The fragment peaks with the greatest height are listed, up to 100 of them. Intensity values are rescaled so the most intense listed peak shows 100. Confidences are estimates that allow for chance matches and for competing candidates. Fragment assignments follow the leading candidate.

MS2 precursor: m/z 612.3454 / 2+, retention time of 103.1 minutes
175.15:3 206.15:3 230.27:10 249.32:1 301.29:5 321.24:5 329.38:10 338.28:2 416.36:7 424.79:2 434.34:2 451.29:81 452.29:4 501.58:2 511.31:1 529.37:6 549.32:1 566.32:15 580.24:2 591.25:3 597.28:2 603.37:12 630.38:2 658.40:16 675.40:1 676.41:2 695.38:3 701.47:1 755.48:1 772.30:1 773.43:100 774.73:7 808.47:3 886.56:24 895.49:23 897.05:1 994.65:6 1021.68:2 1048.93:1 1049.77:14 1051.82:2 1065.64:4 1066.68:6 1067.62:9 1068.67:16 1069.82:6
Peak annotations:
  175.15 y1
  301.29 a1
  321.24 y2-NH3
  329.38 b1
  416.36 b2
  434.34 y3-NH3
  451.29 y3
  452.29 y3 iso1
  529.37 b3
  566.32 y4
  603.37 precursor-H2O++
  658.40 b4
  695.38 y5
  755.48 b5-H2O
  773.43 b5
  808.47 y6
  886.56 b6
  895.49 y7
  1021.68 a7
  1049.77 b7
Assignment: [TMT6plex]-VSLEDLYR (confident)
PTMs: a TMT 6/10/11-plex tag on the N-terminus | Monoisotopic mass: 1222.6760 Da | Precursor error: +0.2 ppm | Explained intensity: 78% | Bond coverage: 7 of 7 | Taxon: Paratrimastix pyriformis

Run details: In terms of species, the sample is from Paratrimastix pyriformis. Cleavage enzyme: trypsin. Recorded with CID fragmentation (instrument: Orbitrap Fusion). Expect fragment mass errors of up to 0.5 m/z.